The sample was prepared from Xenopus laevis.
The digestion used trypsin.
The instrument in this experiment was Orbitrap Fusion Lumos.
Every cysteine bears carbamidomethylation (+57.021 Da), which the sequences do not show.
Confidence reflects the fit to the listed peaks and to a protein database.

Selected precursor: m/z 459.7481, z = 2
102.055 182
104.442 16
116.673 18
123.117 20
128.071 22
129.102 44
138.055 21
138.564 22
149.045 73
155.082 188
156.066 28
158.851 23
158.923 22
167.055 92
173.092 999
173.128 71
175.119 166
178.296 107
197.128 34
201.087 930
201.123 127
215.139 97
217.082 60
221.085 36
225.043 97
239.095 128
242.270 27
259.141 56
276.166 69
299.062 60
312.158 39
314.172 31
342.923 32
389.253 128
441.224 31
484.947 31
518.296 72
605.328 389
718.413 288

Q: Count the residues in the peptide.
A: 8 amino acid residues.

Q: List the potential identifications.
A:
- AEISELTR	99%

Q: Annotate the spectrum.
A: 102.055 = E immonium, 173.092 = a2, 173.128 = int. IS-CO, 175.119 = y1, 197.128 = int. LT-H2O, 201.087 = b2, 201.123 = int. IS, 215.139 = int. LT, 217.082 = int. SE, 259.141 = y2-NH3, 276.166 = y2, 314.172 = b3, 389.253 = y3, 518.296 = y4, 605.328 = y5, 718.413 = y6